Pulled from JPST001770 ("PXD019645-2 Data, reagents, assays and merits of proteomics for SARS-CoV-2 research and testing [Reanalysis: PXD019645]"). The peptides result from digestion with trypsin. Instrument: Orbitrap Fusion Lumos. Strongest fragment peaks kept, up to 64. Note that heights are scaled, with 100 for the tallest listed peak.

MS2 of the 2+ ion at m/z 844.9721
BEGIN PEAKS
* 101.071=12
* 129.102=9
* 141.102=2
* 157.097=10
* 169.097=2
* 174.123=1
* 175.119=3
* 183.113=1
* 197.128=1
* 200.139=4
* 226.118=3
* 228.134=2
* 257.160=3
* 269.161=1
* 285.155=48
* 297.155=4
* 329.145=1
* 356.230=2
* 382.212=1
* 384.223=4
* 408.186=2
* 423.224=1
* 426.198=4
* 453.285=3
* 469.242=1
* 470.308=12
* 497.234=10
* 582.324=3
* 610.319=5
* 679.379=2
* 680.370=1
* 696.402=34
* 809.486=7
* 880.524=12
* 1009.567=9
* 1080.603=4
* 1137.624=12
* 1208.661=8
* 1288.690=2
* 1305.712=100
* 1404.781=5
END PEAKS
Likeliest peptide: GVQVPAGAEAIPEPVVR 0.99
Mods: none
Share of listed intensity explained: 96%
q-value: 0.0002
Stretches of unproven order: G1-V2, P12-E13, P14-V16
Interpreted peaks: 175.119 = y1; 470.308 = y4; 696.402 = y6; 809.486 = y7; 880.524 = y8; 1009.567 = y9; 1080.603 = y10; 1137.624 = y11; 1208.661 = y12; 1305.712 = y13; 1404.781 = y14; 157.097 = b2; 285.155 = b3; 384.223 = b4; 680.370 = b8; 356.230 = y3-NH3; 453.285 = y4-NH3; 582.324 = y5-NH3; 679.379 = y6-NH3; 1288.690 = y13-NH3; 129.102 = a2; 257.160 = a3; 141.102 = int. PA-CO; 169.097 = int. PA; 197.128 = int. VP; 200.139 = int. VQ-CO; 226.118 = int. PAG; 228.134 = int. VQ; 297.155 = int. PAGA; 329.145 = int. AGAE; 423.224 = int. PEPV; 426.198 = int. PAGAE; 497.234 = int. PAGAEA; 101.071 = imm Q